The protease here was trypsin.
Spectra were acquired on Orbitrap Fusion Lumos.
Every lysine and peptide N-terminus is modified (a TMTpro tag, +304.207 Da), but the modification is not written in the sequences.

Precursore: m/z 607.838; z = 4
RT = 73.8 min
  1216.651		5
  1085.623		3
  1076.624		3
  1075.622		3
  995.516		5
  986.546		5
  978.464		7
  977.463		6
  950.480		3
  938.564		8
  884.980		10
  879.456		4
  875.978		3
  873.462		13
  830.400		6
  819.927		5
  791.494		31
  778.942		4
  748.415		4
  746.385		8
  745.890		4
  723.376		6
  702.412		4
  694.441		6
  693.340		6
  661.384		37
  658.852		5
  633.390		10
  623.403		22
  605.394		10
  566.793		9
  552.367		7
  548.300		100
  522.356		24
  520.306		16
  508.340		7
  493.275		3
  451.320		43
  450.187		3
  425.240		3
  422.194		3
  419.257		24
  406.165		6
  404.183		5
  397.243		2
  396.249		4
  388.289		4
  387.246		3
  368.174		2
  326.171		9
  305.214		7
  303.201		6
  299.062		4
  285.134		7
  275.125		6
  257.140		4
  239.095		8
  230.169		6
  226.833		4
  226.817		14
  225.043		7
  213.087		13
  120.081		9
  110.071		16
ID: NELPDLVMHHFPATAK - 0.99
Modifications: only the fixed ones | Monoisotopic mass: 2427.3230 Da | Intensity explained: 75% | Cleavages seen: 14 of 15
Explained peaks: 451.320 y1 | 522.356 y2 | 623.403 y3 | 694.441 y4 | 791.494 y5 | 396.249 y5^2 | 938.564 y6 | 1075.622 y7 | 419.257 b1 | 548.300 b2 | 661.384 b3 | 873.462 b5 | 986.546 b6 | 1085.623 b7 | 1216.651 b8 | 745.890 b10^2 | 605.394 y3-H2O | 303.201 y3-H2O^2 | 387.246 y5-H2O^2 | 520.306 a2 | 633.390 a3 | 213.087 int PD | 257.140 int HF-CO | 275.125 int HH | 285.134 int HF | 326.171 int LPD | 368.174 int VMH | 406.165 int MHH | 422.194 int HHF | 425.240 int PDLV | 693.340 int PDLVMH | 110.071 imm. H | 120.081 imm. F | 305.214 tag ion | 1076.624 y7 isotope